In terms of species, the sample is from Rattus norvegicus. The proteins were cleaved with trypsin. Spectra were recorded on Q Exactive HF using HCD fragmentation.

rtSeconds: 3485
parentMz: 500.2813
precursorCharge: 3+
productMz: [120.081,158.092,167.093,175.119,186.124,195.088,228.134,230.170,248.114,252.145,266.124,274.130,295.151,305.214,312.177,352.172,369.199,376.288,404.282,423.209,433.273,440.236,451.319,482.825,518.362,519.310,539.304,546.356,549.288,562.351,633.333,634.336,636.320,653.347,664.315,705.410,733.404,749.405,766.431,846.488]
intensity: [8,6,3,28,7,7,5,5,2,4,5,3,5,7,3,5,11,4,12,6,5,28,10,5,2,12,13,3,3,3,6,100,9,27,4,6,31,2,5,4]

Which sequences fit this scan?
[+304.2071]-VDDVINVAGHR
How sure: confident, 99%

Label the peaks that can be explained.
634.336 [b3], 733.404 [b4], 175.119 [y1], 440.236 [y4], 653.347 [y6], 539.304 [y5], 404.282 [b1], 519.310 [b2], 369.199 [y3], 636.320 [y6-NH3], 195.088 [internal GH], 305.214 [whole tag], 158.092 [y1-NH3], 705.410 [a4], 423.209 [y4-NH3], 295.151 [y2-NH3], 228.134 [internal IN], 766.431 [y7], 352.172 [y3-NH3], 266.124 [internal AGH], 846.488 [b5], 376.288 [a1], 167.093 [internal GH-CO], 312.177 [y2], 749.405 [y7-NH3]

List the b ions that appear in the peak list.
b1, b2, b3, b4 and b5.

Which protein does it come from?
Acyl-CoA synthetase short-chain family member 3, mitochondrial (Acss3, A0A0G2K047), residues 551 to 561.

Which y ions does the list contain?
y1, y2, y3, y4, y5, y6 and y7.

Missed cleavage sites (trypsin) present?
None.